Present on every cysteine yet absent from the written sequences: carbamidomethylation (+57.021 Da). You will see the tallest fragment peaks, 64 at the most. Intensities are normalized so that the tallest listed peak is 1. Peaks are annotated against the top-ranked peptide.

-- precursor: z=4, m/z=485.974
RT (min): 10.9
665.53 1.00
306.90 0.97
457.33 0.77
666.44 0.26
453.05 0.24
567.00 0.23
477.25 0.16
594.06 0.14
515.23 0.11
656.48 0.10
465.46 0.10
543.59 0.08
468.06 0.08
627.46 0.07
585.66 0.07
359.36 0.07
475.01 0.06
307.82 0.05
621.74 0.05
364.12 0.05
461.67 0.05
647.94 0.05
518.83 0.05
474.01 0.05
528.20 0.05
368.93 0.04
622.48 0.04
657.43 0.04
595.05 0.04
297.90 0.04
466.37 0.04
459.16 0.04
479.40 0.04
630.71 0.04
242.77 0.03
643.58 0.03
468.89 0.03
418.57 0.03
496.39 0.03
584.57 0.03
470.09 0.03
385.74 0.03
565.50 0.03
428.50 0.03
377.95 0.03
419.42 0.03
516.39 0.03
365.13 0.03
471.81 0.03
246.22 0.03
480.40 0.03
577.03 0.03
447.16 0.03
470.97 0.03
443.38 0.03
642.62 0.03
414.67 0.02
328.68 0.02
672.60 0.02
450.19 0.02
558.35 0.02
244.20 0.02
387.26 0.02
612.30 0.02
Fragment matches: {"b11++": 665.53, "y5++": 306.90, "b8++ or y7++": 457.33, "y5-H2O+": 594.06, "b11-NH3++ or b11-H2O++": 656.48, "b6+": 647.94}
Peptide: DQSSTEKHDWDPPDRK
Chance of being right: 99%
Modifications: none | Formula: C81H121N25O31 | Explained intensity: 50% | Cleavages seen: 2 of 15 | Protein match: Sorbin and SH3 domain-containing protein 2 (Sorbs2, O35413) | Residues whose order the peaks leave open: D1-E6, K7-D11, P12-K16

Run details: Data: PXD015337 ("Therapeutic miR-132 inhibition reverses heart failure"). The biological source of the sample is Rattus norvegicus. Recorded for this sample: material: neonatal rat cardiomyocytes, membrane protein fraction. Protease: trypsin. Which instrument? Orbitrap Fusion Lumos. Fragment masses are of low resolution, good to about 0.5 m/z.